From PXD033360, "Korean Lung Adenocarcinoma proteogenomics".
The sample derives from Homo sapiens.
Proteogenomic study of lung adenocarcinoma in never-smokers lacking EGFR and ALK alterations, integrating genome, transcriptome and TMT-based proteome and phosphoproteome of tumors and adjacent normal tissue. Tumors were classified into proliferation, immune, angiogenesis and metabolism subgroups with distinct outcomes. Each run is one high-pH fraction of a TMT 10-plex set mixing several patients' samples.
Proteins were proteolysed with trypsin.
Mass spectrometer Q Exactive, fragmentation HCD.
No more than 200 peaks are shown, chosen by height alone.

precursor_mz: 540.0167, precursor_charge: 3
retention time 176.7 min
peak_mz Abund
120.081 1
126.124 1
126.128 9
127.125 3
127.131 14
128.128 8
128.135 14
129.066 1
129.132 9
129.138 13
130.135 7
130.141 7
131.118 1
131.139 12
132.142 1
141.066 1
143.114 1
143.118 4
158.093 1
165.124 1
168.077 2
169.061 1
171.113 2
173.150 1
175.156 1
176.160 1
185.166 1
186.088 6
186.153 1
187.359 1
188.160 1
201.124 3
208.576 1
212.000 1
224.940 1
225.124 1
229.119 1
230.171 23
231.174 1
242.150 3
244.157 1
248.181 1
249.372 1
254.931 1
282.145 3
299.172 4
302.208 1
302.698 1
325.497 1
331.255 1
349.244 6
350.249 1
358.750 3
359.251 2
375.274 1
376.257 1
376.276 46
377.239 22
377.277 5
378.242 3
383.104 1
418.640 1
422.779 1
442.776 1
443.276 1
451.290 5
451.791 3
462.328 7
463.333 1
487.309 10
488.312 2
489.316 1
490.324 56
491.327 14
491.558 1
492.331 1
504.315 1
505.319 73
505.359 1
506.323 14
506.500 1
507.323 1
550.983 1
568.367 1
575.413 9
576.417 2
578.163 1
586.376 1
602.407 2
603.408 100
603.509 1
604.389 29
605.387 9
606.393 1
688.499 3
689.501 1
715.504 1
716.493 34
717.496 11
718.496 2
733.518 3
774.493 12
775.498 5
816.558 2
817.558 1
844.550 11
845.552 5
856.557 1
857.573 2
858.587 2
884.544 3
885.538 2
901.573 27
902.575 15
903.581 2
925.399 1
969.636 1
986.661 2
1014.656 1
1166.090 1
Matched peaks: y1+ +K[+229.1629] at 376.28, y2+ +E at 505.32, y3+ +V at 604.39, y3++ at 302.70, y5+ +GL at 774.49, b1+ +[+229.1629]-F at 377.24, b2+ +L at 490.32, b3+ +L at 603.41, b4+ +L at 716.49, b5+ +Q at 844.55, b6+ +G at 901.57, b7+ +L at 1014.66, y2-H2O+ at 487.31, y2-H2O++ at 244.16, y3-H2O+ at 586.38, y6-H2O++ at 442.78, b6-NH3+ at 884.54, a1+ at 349.24, a2+ at 462.33, a3+ at 575.41, a4+ at 688.50, a5+ at 816.56, a7+ at 986.66, internal GL-CO at 143.12, internal QG-CO at 158.09, internal GL at 171.11, internal QG at 186.09, internal VE-CO at 201.12, internal VE at 229.12, internal LQ at 242.15, internal LQG at 299.17, imm(F) at 120.08, whole tag at 230.17, reporter at 126.12, reporter at 126.13, reporter at 127.13, reporter at 127.13, reporter at 128.13, reporter at 128.14, reporter at 129.13, reporter at 129.14, reporter at 130.14, reporter at 130.14, reporter at 131.14, reporter M+1 at 132.14, whole tag M+1 at 231.17, a1+ M+1 at 350.25, y1+ M+1 at 377.28, b1+ M+1 at 378.24, a2+ M+1 at 463.33, y2-H2O+ M+1 at 488.31, y2-H2O+ M+2 at 489.32, b2+ M+1 at 491.33, b2+ M+2 at 492.33, y2+ M+1 at 506.32, y2+ M+2 at 507.32, a3+ M+1 at 576.42, y3+ M+1 at 605.39, y3+ M+2 at 606.39, a4+ M+1 at 689.50, b4+ M+1 at 717.50, b4+ M+2 at 718.50, y5+ M+1 at 775.50, a5+ M+1 at 817.56, b5+ M+1 at 845.55, b6+ M+1 at 902.58, b6+ M+2 at 903.58
Candidates:
#1 [+229.1629]-FLLLQGLVEK[+229.1629]	secure, 99%
Mods: a TMT 6/10/11-plex tag on the N-terminus and a TMT 6/10/11-plex tag on K10
Theoretical neutral mass: 1617.0271 Da
Precursor error: +0.7 ppm
Cleavages seen: 9 of 9
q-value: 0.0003
Species: Homo sapiens